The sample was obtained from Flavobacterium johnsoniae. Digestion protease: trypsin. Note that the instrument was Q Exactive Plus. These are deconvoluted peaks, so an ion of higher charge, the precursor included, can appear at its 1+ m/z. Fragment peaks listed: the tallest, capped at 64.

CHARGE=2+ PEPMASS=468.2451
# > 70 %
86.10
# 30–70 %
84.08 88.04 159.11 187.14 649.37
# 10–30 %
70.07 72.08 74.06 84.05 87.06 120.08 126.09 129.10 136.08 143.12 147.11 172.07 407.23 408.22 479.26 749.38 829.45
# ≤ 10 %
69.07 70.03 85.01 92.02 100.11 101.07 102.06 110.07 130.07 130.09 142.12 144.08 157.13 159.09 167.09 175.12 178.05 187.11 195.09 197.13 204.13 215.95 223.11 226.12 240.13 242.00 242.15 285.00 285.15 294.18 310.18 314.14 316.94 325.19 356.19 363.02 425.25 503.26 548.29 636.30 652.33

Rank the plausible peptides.
SVINDPYK (prob. 0.98)

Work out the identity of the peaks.
70.07 → P immonium
72.08 → V immonium
84.08 → K-17 immonium
86.10 → L/I immonium
87.06 → N immonium
88.04 → D immonium
129.10 → y_1-18
130.09 → y_1-17
136.08 → Y immonium
147.11 → y_1
159.11 → a_2
187.11 → b_2
310.18 → y_2
407.23 → y_3
636.30 → y_5
749.38 → y_6

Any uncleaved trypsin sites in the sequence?
Missed sites: 0.